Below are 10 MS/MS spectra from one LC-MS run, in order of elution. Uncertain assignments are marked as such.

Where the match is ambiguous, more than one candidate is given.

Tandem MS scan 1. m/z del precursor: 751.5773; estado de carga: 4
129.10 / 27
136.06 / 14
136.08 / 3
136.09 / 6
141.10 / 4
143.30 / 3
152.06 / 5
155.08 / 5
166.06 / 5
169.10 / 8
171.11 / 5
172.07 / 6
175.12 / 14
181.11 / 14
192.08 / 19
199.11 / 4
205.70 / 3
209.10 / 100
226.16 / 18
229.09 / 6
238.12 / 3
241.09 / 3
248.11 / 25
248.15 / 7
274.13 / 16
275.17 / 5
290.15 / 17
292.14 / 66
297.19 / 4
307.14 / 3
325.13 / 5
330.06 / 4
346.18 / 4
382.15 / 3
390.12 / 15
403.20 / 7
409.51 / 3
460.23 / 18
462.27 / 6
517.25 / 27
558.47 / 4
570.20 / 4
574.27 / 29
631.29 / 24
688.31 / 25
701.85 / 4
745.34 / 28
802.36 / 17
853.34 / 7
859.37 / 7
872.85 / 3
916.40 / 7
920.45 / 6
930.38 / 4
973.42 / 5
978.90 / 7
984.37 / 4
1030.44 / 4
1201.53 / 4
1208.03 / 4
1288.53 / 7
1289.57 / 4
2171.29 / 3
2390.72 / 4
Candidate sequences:
  AHT[+79.9663]PTPGIYM[+15.9949]GRPTHSGGGGGGGGGGGGGGGGGGR with an M+2 precursor (0.98)
Fragment annotation:
129.10 / 27 = unknown
136.06 / 14 = unknown
136.08 / 3 = immonium Y
136.09 / 6 = unknown
141.10 / 4 = unknown
143.30 / 3 = unknown
152.06 / 5 = unknown
155.08 / 5 = internal PG
166.06 / 5 = unknown
169.10 / 8 = unknown
171.11 / 5 = internal GI
172.07 / 6 = internal GGG
175.12 / 14 = y1+
181.11 / 14 = a2+
192.08 / 19 = unknown
199.11 / 4 = internal PT
205.70 / 3 = unknown
209.10 / 100 = b2+
226.16 / 18 = unknown
229.09 / 6 = internal GGGG
238.12 / 3 = unknown
241.09 / 3 = unknown
248.11 / 25 = unknown
248.15 / 7 = unknown
274.13 / 16 = unknown
275.17 / 5 = unknown
290.15 / 17 = unknown
292.14 / 66 = b3-H3PO4+
297.19 / 4 = unknown
307.14 / 3 = unknown
325.13 / 5 = unknown
330.06 / 4 = unknown
346.18 / 4 = y4+
382.15 / 3 = unknown
390.12 / 15 = b3+
403.20 / 7 = y5+
409.51 / 3 = unknown
460.23 / 18 = y6+
462.27 / 6 = unknown
517.25 / 27 = y7+
558.47 / 4 = unknown
570.20 / 4 = b5-H2O+
574.27 / 29 = y8+
631.29 / 24 = y9+
688.31 / 25 = y10+
701.85 / 4 = unknown
745.34 / 28 = y11+
802.36 / 17 = y12+
853.34 / 7 = unknown
859.37 / 7 = y13+
872.85 / 3 = unknown
916.40 / 7 = y14+
920.45 / 6 = b9-H3PO4+
930.38 / 4 = unknown
973.42 / 5 = y15+
978.90 / 7 = unknown
984.37 / 4 = unknown
1030.44 / 4 = y16+
1201.53 / 4 = unknown
1208.03 / 4 = unknown
1288.53 / 7 = y20+
1289.57 / 4 = unknown
2171.29 / 3 = unknown
2390.72 / 4 = unknown

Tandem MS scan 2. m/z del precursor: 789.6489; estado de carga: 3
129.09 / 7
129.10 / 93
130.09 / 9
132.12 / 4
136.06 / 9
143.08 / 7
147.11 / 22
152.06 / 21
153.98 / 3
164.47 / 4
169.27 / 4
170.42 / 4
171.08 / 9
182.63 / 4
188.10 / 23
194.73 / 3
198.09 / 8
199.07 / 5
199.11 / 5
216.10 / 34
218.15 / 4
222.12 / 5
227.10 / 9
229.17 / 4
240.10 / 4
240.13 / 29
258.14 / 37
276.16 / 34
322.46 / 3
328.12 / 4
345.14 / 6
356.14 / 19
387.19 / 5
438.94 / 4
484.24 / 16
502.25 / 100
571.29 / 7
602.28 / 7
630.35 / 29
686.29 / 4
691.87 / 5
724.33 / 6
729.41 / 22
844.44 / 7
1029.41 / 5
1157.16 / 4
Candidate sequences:
  NTEKEQDS[+79.9663]DVS[+79.9663]EDVKPEEK with an M+1 precursor (0.99)
Fragment annotation:
129.09 / 7 = unknown
129.10 / 93 = y1-H2O+
130.09 / 9 = y1-NH3+
132.12 / 4 = unknown
136.06 / 9 = unknown
143.08 / 7 = unknown
147.11 / 22 = y1+
152.06 / 21 = unknown
153.98 / 3 = unknown
164.47 / 4 = unknown
169.27 / 4 = unknown
170.42 / 4 = unknown
171.08 / 9 = unknown
182.63 / 4 = unknown
188.10 / 23 = a2+
194.73 / 3 = unknown
198.09 / 8 = b2-H2O+
199.07 / 5 = b2-NH3+
199.11 / 5 = internal PE-CO
216.10 / 34 = b2+
218.15 / 4 = unknown
222.12 / 5 = unknown
227.10 / 9 = internal PE
229.17 / 4 = unknown
240.10 / 4 = unknown
240.13 / 29 = unknown
258.14 / 37 = y2-H2O+
276.16 / 34 = y2+
322.46 / 3 = unknown
328.12 / 4 = b3-NH3+
345.14 / 6 = b3+
356.14 / 19 = internal PEE
387.19 / 5 = y3-H2O+
438.94 / 4 = unknown
484.24 / 16 = y4-H2O+
502.25 / 100 = y4+
571.29 / 7 = y10-H3PO4++
602.28 / 7 = b5+
630.35 / 29 = y5+
686.29 / 4 = unknown
691.87 / 5 = unknown
724.33 / 6 = unknown
729.41 / 22 = y6+
844.44 / 7 = y7+
1029.41 / 5 = b9-H3PO4+
1157.16 / 4 = unknown

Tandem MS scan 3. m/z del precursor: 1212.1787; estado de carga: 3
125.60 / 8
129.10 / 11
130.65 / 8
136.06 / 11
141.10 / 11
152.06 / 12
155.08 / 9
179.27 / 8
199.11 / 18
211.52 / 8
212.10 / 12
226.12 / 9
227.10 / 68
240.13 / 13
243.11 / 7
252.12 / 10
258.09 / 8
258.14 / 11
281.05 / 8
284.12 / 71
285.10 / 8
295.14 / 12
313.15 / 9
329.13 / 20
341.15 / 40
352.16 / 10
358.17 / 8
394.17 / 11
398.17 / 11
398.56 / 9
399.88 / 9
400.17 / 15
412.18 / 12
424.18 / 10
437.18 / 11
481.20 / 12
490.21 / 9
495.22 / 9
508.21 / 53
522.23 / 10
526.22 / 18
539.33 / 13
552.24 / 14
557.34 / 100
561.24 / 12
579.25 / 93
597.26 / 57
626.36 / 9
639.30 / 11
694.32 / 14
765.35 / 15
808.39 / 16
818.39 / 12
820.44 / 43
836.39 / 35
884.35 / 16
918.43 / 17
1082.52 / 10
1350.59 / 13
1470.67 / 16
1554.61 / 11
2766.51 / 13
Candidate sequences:
  GGPEGGAAPAAPC[+57.0215]AAGSGPADTEM[+15.9949]EEVFDHGS[+79.9663]PGKQK with an M+1 precursor (0.90)
Fragment annotation:
125.60 / 8 = unknown
129.10 / 11 = y1-H2O+
130.65 / 8 = unknown
136.06 / 11 = unknown
141.10 / 11 = unknown
152.06 / 12 = unknown
155.08 / 9 = internal GP
179.27 / 8 = unknown
199.11 / 18 = internal PE-CO
211.52 / 8 = unknown
212.10 / 12 = b3+
226.12 / 9 = internal GPA
227.10 / 68 = internal PE
240.13 / 13 = internal AAP
243.11 / 7 = unknown
252.12 / 10 = unknown
258.09 / 8 = internal PC[+57.0215]
258.14 / 11 = y2-NH3+
281.05 / 8 = unknown
284.12 / 71 = internal GPE
285.10 / 8 = unknown
295.14 / 12 = unknown
313.15 / 9 = a4+
329.13 / 20 = internal APC[+57.0215]
341.15 / 40 = b4+
352.16 / 10 = unknown
358.17 / 8 = unknown
394.17 / 11 = unknown
398.17 / 11 = b5+
398.56 / 9 = unknown
399.88 / 9 = unknown
400.17 / 15 = internal AAPC[+57.0215]
412.18 / 12 = unknown
424.18 / 10 = unknown
437.18 / 11 = b6-H2O+
481.20 / 12 = unknown
490.21 / 9 = unknown
495.22 / 9 = unknown
508.21 / 53 = b7-H2O+
522.23 / 10 = unknown
526.22 / 18 = b7+
539.33 / 13 = unknown
552.24 / 14 = unknown
557.34 / 100 = y5+
561.24 / 12 = unknown
579.25 / 93 = b8-H2O+
597.26 / 57 = b8+
626.36 / 9 = y6-H3PO4+
639.30 / 11 = unknown
694.32 / 14 = b9+
765.35 / 15 = b10+
808.39 / 16 = a11+
818.39 / 12 = b11-H2O+
820.44 / 43 = y8-H3PO4+
836.39 / 35 = b11+
884.35 / 16 = unknown
918.43 / 17 = y8+
1082.52 / 10 = unknown
1350.59 / 13 = y26-H3PO4++
1470.67 / 16 = unknown
1554.61 / 11 = unknown
2766.51 / 13 = unknown

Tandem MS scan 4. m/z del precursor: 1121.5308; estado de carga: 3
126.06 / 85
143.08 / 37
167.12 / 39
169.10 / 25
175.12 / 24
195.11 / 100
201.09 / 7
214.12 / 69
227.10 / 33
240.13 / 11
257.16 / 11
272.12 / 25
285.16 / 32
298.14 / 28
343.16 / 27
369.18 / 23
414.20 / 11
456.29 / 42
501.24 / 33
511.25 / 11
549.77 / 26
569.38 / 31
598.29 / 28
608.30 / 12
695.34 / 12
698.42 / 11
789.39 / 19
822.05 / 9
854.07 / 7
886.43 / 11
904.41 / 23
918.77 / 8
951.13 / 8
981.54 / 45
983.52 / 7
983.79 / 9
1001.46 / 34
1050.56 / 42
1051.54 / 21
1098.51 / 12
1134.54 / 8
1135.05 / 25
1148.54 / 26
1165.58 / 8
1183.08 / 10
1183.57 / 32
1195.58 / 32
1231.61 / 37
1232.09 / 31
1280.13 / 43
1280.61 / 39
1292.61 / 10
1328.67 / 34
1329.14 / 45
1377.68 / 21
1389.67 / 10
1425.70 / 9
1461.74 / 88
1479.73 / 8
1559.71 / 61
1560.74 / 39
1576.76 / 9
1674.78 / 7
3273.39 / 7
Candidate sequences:
  AAAAEPPPPPPPPPREDDPAQDS[+79.9663]GPEELPLAR with an M+1 precursor (0.99)
Fragment annotation:
126.06 / 85 = unknown
143.08 / 37 = b2+
167.12 / 39 = internal PP-CO
169.10 / 25 = internal PA
175.12 / 24 = y1+
195.11 / 100 = internal PP
201.09 / 7 = internal AE
214.12 / 69 = b3+
227.10 / 33 = internal EP
240.13 / 11 = unknown
257.16 / 11 = a4+
272.12 / 25 = internal AAE
285.16 / 32 = b4+
298.14 / 28 = internal AEP
343.16 / 27 = internal AAAE
369.18 / 23 = internal AAEP
414.20 / 11 = b5+
456.29 / 42 = y4+
501.24 / 33 = unknown
511.25 / 11 = b6+
549.77 / 26 = unknown
569.38 / 31 = y5+
598.29 / 28 = unknown
608.30 / 12 = b7+
695.34 / 12 = unknown
698.42 / 11 = y6+
789.39 / 19 = unknown
822.05 / 9 = unknown
854.07 / 7 = unknown
886.43 / 11 = unknown
904.41 / 23 = unknown
918.77 / 8 = unknown
951.13 / 8 = unknown
981.54 / 45 = y9+
983.52 / 7 = unknown
983.79 / 9 = unknown
1001.46 / 34 = unknown
1050.56 / 42 = y10-H3PO4+
1051.54 / 21 = unknown
1098.51 / 12 = b22-H2O++
1134.54 / 8 = y21-H3PO4++
1135.05 / 25 = unknown
1148.54 / 26 = y10+
1165.58 / 8 = y11-H3PO4+
1183.08 / 10 = y22-H3PO4++
1183.57 / 32 = y22-H3PO4++ isotope
1195.58 / 32 = unknown
1231.61 / 37 = y23-H3PO4++
1232.09 / 31 = unknown
1280.13 / 43 = y24-H3PO4++
1280.61 / 39 = unknown
1292.61 / 10 = unknown
1328.67 / 34 = y25-H3PO4++
1329.14 / 45 = unknown
1377.68 / 21 = unknown
1389.67 / 10 = unknown
1425.70 / 9 = y27-H3PO4++
1461.74 / 88 = y14-H3PO4+
1479.73 / 8 = unknown
1559.71 / 61 = y14+
1560.74 / 39 = unknown
1576.76 / 9 = y15-H3PO4+
1674.78 / 7 = unknown
3273.39 / 7 = unknown

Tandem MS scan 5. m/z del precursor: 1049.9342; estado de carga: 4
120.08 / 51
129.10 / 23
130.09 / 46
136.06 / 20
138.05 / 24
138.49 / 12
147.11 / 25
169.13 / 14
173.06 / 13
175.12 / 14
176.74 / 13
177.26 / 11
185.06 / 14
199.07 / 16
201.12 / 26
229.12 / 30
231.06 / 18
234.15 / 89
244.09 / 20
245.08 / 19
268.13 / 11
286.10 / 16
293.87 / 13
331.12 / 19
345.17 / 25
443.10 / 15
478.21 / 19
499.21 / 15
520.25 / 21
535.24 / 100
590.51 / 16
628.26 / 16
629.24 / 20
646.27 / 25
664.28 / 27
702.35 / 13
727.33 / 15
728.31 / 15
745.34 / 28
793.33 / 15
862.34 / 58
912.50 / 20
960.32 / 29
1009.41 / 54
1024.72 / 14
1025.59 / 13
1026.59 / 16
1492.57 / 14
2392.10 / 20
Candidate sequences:
  VESSENVPSPTHPPVVINAADDDEDDDDQFS[+79.9663]EEGDESK with an M+2 precursor (0.85)
  other (0.15)
Fragment annotation:
120.08 / 51 = immonium F
129.10 / 23 = y1-H2O+
130.09 / 46 = y1-NH3+
136.06 / 20 = unknown
138.05 / 24 = unknown
138.49 / 12 = unknown
147.11 / 25 = y1+
169.13 / 14 = unknown
173.06 / 13 = internal GD
175.12 / 14 = unknown
176.74 / 13 = unknown
177.26 / 11 = unknown
185.06 / 14 = unknown
199.07 / 16 = unknown
201.12 / 26 = a2+
229.12 / 30 = b2+
231.06 / 18 = internal DD
234.15 / 89 = y2+
244.09 / 20 = internal EN
245.08 / 19 = unknown
268.13 / 11 = unknown
286.10 / 16 = unknown
293.87 / 13 = unknown
331.12 / 19 = internal SEN
345.17 / 25 = y3-H2O+
443.10 / 15 = unknown
478.21 / 19 = y4+
499.21 / 15 = unknown
520.25 / 21 = internal PSPTH
535.24 / 100 = y5+
590.51 / 16 = unknown
628.26 / 16 = b6-H2O+
629.24 / 20 = b6-NH3+
646.27 / 25 = b6+
664.28 / 27 = y6+
702.35 / 13 = unknown
727.33 / 15 = b7-H2O+
728.31 / 15 = b7-NH3+
745.34 / 28 = b7+
793.33 / 15 = y7+
862.34 / 58 = y8-H3PO4+
912.50 / 20 = unknown
960.32 / 29 = y8+
1009.41 / 54 = y9-H3PO4+
1024.72 / 14 = unknown
1025.59 / 13 = unknown
1026.59 / 16 = unknown
1492.57 / 14 = unknown
2392.10 / 20 = unknown

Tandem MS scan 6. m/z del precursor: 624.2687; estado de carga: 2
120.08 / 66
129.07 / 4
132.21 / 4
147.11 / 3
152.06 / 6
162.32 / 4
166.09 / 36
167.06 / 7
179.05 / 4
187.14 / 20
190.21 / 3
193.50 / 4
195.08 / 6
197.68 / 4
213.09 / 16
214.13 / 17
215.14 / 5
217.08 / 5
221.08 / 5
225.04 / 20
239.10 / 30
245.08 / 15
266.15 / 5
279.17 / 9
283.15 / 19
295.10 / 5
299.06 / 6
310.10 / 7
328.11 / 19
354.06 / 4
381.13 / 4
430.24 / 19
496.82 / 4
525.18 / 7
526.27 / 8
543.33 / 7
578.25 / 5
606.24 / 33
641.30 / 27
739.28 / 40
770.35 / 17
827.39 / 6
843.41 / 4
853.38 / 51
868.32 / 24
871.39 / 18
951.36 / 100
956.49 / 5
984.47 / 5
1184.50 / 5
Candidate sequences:
  RGS[+79.9663]GSVDETLF (0.98)
Fragment annotation:
120.08 / 66 = immonium F
129.07 / 4 = unknown
132.21 / 4 = unknown
147.11 / 3 = unknown
152.06 / 6 = unknown
162.32 / 4 = unknown
166.09 / 36 = y1+
167.06 / 7 = unknown
179.05 / 4 = unknown
187.14 / 20 = internal TL-CO
190.21 / 3 = unknown
193.50 / 4 = unknown
195.08 / 6 = unknown
197.68 / 4 = unknown
213.09 / 16 = unknown
214.13 / 17 = b2+
215.14 / 5 = internal TL
217.08 / 5 = internal DE-CO
221.08 / 5 = unknown
225.04 / 20 = unknown
239.10 / 30 = unknown
245.08 / 15 = internal DE
266.15 / 5 = unknown
279.17 / 9 = y2+
283.15 / 19 = b3-H3PO4+
295.10 / 5 = unknown
299.06 / 6 = unknown
310.10 / 7 = unknown
328.11 / 19 = unknown
354.06 / 4 = unknown
381.13 / 4 = b3+
430.24 / 19 = unknown
496.82 / 4 = unknown
525.18 / 7 = b5+
526.27 / 8 = b6-H3PO4+
543.33 / 7 = unknown
578.25 / 5 = unknown
606.24 / 33 = b6-H2O+
641.30 / 27 = b7-H3PO4+
739.28 / 40 = b7+
770.35 / 17 = b8-H3PO4+
827.39 / 6 = unknown
843.41 / 4 = unknown
853.38 / 51 = unknown
868.32 / 24 = b8+
871.39 / 18 = b9-H3PO4+
951.36 / 100 = b9-H2O+
956.49 / 5 = unknown
984.47 / 5 = b10-H3PO4+
1184.50 / 5 = unknown

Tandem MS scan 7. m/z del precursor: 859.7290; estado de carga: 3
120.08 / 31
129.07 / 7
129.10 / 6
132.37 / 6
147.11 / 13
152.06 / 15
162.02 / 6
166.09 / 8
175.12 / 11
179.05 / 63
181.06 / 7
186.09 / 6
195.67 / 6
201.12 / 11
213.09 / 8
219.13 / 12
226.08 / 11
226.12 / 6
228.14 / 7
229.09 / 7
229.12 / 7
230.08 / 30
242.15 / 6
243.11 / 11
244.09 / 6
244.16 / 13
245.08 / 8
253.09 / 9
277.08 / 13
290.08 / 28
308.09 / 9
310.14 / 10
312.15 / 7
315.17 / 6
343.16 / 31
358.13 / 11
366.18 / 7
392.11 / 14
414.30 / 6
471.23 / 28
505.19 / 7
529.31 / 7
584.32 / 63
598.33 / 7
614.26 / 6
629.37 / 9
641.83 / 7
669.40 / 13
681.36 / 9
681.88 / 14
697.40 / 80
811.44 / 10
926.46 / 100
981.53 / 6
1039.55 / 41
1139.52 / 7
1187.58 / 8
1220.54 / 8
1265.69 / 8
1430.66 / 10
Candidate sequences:
  RNEALINDIM[+15.9949]EDLDTNQDNQLS (0.90)
Fragment annotation:
120.08 / 31 = unknown
129.07 / 7 = unknown
129.10 / 6 = unknown
132.37 / 6 = unknown
147.11 / 13 = unknown
152.06 / 15 = unknown
162.02 / 6 = unknown
166.09 / 8 = unknown
175.12 / 11 = unknown
179.05 / 63 = unknown
181.06 / 7 = unknown
186.09 / 6 = unknown
195.67 / 6 = unknown
201.12 / 11 = y2-H2O+
213.09 / 8 = unknown
219.13 / 12 = y2+
226.08 / 11 = unknown
226.12 / 6 = unknown
228.14 / 7 = unknown
229.09 / 7 = unknown
229.12 / 7 = unknown
230.08 / 30 = unknown
242.15 / 6 = unknown
243.11 / 11 = unknown
244.09 / 6 = unknown
244.16 / 13 = unknown
245.08 / 8 = unknown
253.09 / 9 = unknown
277.08 / 13 = unknown
290.08 / 28 = unknown
308.09 / 9 = unknown
310.14 / 10 = unknown
312.15 / 7 = unknown
315.17 / 6 = unknown
343.16 / 31 = internal IND
358.13 / 11 = internal NQD
366.18 / 7 = unknown
392.11 / 14 = internal M[+15.9949]ED
414.30 / 6 = unknown
471.23 / 28 = b4+
505.19 / 7 = unknown
529.31 / 7 = unknown
584.32 / 63 = b5+
598.33 / 7 = unknown
614.26 / 6 = unknown
629.37 / 9 = unknown
641.83 / 7 = unknown
669.40 / 13 = a6+
681.36 / 9 = unknown
681.88 / 14 = unknown
697.40 / 80 = b6+
811.44 / 10 = b7+
926.46 / 100 = b8+
981.53 / 6 = unknown
1039.55 / 41 = b9+
1139.52 / 7 = unknown
1187.58 / 8 = unknown
1220.54 / 8 = unknown
1265.69 / 8 = unknown
1430.66 / 10 = b12+

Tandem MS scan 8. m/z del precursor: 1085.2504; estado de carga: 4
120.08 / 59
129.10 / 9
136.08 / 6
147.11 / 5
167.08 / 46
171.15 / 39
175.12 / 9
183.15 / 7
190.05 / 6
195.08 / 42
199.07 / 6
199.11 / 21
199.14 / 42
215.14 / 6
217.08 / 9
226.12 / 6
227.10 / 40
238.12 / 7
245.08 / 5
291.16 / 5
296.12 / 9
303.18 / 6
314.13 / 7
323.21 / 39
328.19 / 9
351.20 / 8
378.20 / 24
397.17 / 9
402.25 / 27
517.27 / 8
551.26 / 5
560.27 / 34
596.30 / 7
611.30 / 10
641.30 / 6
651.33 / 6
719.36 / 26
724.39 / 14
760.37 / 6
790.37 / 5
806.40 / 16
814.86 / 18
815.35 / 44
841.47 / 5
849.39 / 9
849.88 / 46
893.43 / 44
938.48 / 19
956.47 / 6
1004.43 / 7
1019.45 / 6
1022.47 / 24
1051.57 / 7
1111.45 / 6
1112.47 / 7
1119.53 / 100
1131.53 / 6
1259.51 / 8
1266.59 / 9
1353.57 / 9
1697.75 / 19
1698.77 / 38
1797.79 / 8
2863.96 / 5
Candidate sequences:
  VVEPS[+79.9663]ETLTIVSETPTEVHPEPSPSTMDFPESSTTDVQR with an M+2 precursor (0.40)
  VVEPSET[+79.9663]LTIVSETPTEVHPEPSPSTMDFPESSTTDVQR with an M+2 precursor (0.20)
  VVEPSETLTIVSETPTEVHPEPS[+79.9663]PSTMDFPESSTTDVQR with an M+2 precursor (0.05)
  VVEPSETLTIVSET[+79.9663]PTEVHPEPSPSTMDFPESSTTDVQR with an M+2 precursor (0.05)
  other (0.30)
Fragment annotation (first sequence):
120.08 / 59 = immonium F
129.10 / 9 = unknown
136.08 / 6 = unknown
147.11 / 5 = unknown
167.08 / 46 = unknown
171.15 / 39 = a2+
175.12 / 9 = y1+
183.15 / 7 = unknown
190.05 / 6 = unknown
195.08 / 42 = unknown
199.07 / 6 = internal SE-H2O
199.11 / 21 = internal TP
199.14 / 42 = b2+
215.14 / 6 = internal TL
217.08 / 9 = internal SE
226.12 / 6 = unknown
227.10 / 40 = internal EP
238.12 / 7 = unknown
245.08 / 5 = unknown
291.16 / 5 = unknown
296.12 / 9 = internal EPS-H2O
303.18 / 6 = y2+
314.13 / 7 = internal EPS
323.21 / 39 = unknown
328.19 / 9 = b3+
351.20 / 8 = unknown
378.20 / 24 = unknown
397.17 / 9 = unknown
402.25 / 27 = y3+
517.27 / 8 = y4+
551.26 / 5 = y10-H2O++
560.27 / 34 = y10++
596.30 / 7 = unknown
611.30 / 10 = unknown
641.30 / 6 = unknown
651.33 / 6 = unknown
719.36 / 26 = y6+
724.39 / 14 = unknown
760.37 / 6 = unknown
790.37 / 5 = unknown
806.40 / 16 = y7+
814.86 / 18 = unknown
815.35 / 44 = unknown
841.47 / 5 = unknown
849.39 / 9 = unknown
849.88 / 46 = unknown
893.43 / 44 = y8+
938.48 / 19 = b9-H3PO4+
956.47 / 6 = unknown
1004.43 / 7 = unknown
1019.45 / 6 = unknown
1022.47 / 24 = y9+
1051.57 / 7 = b10-H3PO4+
1111.45 / 6 = unknown
1112.47 / 7 = unknown
1119.53 / 100 = y10+
1131.53 / 6 = b10-H2O+
1259.51 / 8 = unknown
1266.59 / 9 = y11+
1353.57 / 9 = unknown
1697.75 / 19 = unknown
1698.77 / 38 = unknown
1797.79 / 8 = y16+
2863.96 / 5 = unknown

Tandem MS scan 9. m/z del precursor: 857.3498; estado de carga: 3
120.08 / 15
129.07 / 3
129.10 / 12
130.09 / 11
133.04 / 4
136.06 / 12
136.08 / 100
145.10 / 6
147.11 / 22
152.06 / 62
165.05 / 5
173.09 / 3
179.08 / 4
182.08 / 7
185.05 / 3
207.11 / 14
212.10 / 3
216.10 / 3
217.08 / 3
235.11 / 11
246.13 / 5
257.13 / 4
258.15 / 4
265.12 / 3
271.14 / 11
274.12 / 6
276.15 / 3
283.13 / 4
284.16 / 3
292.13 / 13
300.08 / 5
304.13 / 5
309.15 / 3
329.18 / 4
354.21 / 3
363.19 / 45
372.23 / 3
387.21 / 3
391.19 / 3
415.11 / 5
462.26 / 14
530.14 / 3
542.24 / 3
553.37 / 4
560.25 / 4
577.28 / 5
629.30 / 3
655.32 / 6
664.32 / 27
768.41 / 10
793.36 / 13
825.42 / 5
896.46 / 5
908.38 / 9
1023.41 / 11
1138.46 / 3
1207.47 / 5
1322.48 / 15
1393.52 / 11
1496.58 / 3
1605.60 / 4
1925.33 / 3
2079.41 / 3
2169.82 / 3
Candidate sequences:
  ATGGLC[+57.0215]LLGAYADS[+79.9663]DDDESDVSEK with an M+2 precursor (0.99)
Fragment annotation:
120.08 / 15 = unknown
129.07 / 3 = internal GA
129.10 / 12 = y1-H2O+
130.09 / 11 = y1-NH3+
133.04 / 4 = immonium C(cam)
136.06 / 12 = unknown
136.08 / 100 = immonium Y
145.10 / 6 = a2+
147.11 / 22 = y1+
152.06 / 62 = unknown
165.05 / 5 = unknown
173.09 / 3 = b2+
179.08 / 4 = unknown
182.08 / 7 = unknown
185.05 / 3 = unknown
207.11 / 14 = internal AY-CO
212.10 / 3 = b3-H2O+
216.10 / 3 = internal TGG
217.08 / 3 = internal ES
235.11 / 11 = internal AY
246.13 / 5 = internal LC[+57.0215]-CO
257.13 / 4 = unknown
258.15 / 4 = y2-H2O+
265.12 / 3 = unknown
271.14 / 11 = unknown
274.12 / 6 = internal LC[+57.0215]
276.15 / 3 = y2+
283.13 / 4 = unknown
284.16 / 3 = unknown
292.13 / 13 = internal GAY
300.08 / 5 = unknown
304.13 / 5 = unknown
309.15 / 3 = unknown
329.18 / 4 = internal TGGL
354.21 / 3 = unknown
363.19 / 45 = y3+
372.23 / 3 = unknown
387.21 / 3 = internal LC[+57.0215]L
391.19 / 3 = unknown
415.11 / 5 = unknown
462.26 / 14 = y4+
530.14 / 3 = unknown
542.24 / 3 = b6-H2O+
553.37 / 4 = unknown
560.25 / 4 = b6+
577.28 / 5 = y5+
629.30 / 3 = unknown
655.32 / 6 = b7-H2O+
664.32 / 27 = y6+
768.41 / 10 = b8-H2O+
793.36 / 13 = y7+
825.42 / 5 = b9-H2O+
896.46 / 5 = b10-H2O+
908.38 / 9 = y8+
1023.41 / 11 = y9+
1138.46 / 3 = unknown
1207.47 / 5 = y11-H3PO4+
1322.48 / 15 = y12-H3PO4+
1393.52 / 11 = y13-H3PO4+
1496.58 / 3 = unknown
1605.60 / 4 = unknown
1925.33 / 3 = unknown
2079.41 / 3 = unknown
2169.82 / 3 = unknown

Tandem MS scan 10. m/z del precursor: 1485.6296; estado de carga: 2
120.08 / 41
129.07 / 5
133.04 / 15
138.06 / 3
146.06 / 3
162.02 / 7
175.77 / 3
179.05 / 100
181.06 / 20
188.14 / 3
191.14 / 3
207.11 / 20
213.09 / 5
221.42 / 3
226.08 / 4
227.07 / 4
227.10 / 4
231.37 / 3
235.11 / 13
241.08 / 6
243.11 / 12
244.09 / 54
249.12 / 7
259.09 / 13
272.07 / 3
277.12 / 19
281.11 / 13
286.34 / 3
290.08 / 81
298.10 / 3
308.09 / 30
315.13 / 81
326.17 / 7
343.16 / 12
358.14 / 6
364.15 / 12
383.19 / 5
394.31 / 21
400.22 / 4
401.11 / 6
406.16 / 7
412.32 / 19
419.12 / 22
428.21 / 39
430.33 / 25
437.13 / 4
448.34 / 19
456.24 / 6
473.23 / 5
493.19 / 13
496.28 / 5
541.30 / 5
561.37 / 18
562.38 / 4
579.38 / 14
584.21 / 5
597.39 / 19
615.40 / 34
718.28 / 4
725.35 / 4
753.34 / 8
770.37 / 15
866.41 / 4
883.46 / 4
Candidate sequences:
  NEALINDIMEDLDTNQDNQLSFEEC[+57.0215] (0.90)
Fragment annotation:
120.08 / 41 = immonium F
129.07 / 5 = unknown
133.04 / 15 = immonium C(cam)
138.06 / 3 = unknown
146.06 / 3 = unknown
162.02 / 7 = unknown
175.77 / 3 = unknown
179.05 / 100 = y1+
181.06 / 20 = unknown
188.14 / 3 = unknown
191.14 / 3 = unknown
207.11 / 20 = internal SF-CO
213.09 / 5 = unknown
221.42 / 3 = unknown
226.08 / 4 = b2-H2O+
227.07 / 4 = b2-NH3+
227.10 / 4 = unknown
231.37 / 3 = unknown
235.11 / 13 = internal SF
241.08 / 6 = internal EE-H2O
243.11 / 12 = internal NQ
244.09 / 54 = b2+
249.12 / 7 = internal FE-CO
259.09 / 13 = internal EE
272.07 / 3 = unknown
277.12 / 19 = internal FE
281.11 / 13 = unknown
286.34 / 3 = unknown
290.08 / 81 = y2-H2O+
298.10 / 3 = b3-NH3+
308.09 / 30 = y2+
315.13 / 81 = b3+
326.17 / 7 = unknown
343.16 / 12 = internal IND
358.14 / 6 = internal NQD
364.15 / 12 = internal SFE
383.19 / 5 = unknown
394.31 / 21 = unknown
400.22 / 4 = a4+
401.11 / 6 = unknown
406.16 / 7 = internal FEE
412.32 / 19 = unknown
419.12 / 22 = y3-H2O+
428.21 / 39 = b4+
430.33 / 25 = unknown
437.13 / 4 = y3+
448.34 / 19 = unknown
456.24 / 6 = internal LIND
473.23 / 5 = unknown
493.19 / 13 = internal SFEE
496.28 / 5 = unknown
541.30 / 5 = b5+
561.37 / 18 = unknown
562.38 / 4 = unknown
579.38 / 14 = unknown
584.21 / 5 = y4+
597.39 / 19 = unknown
615.40 / 34 = unknown
718.28 / 4 = unknown
725.35 / 4 = unknown
753.34 / 8 = b7-NH3+
770.37 / 15 = b7+
866.41 / 4 = unknown
883.46 / 4 = b8+

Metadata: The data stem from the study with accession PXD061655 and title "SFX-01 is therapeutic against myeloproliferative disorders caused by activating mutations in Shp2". The sample is from Mus musculus. The study tests whether the sulforaphane complex SFX-01 inhibits hyperactive Shp2 in a Ptpn11 D61G mouse model of Noonan syndrome. For phosphoproteomics, CD11b+ myeloid bone marrow cells from wild-type or Ptpn11 D61G heterozygous mice were treated with PBS or 10 µM SFX-01 for 2 h, and their phosphopeptides were profiled. CD11b+ bone marrow cells lysed in 8 M urea with phosphatase inhibitors; 110 µg protein trypsin-digested; desalting and TiO2 phosphopeptide enrichment on AssayMAP Bravo; nanoLC (60 min gradient) on Q Exactive Plus, data-dependent top15. Conditions of this sample: material: CD11b+ myeloid bone marrow cells; genotype: Ptpn11 D61G heterozygous; time: 2 h; medium: serum-free medium; extract: TiO2-enriched phosphopeptides. Digestion enzyme: trypsin.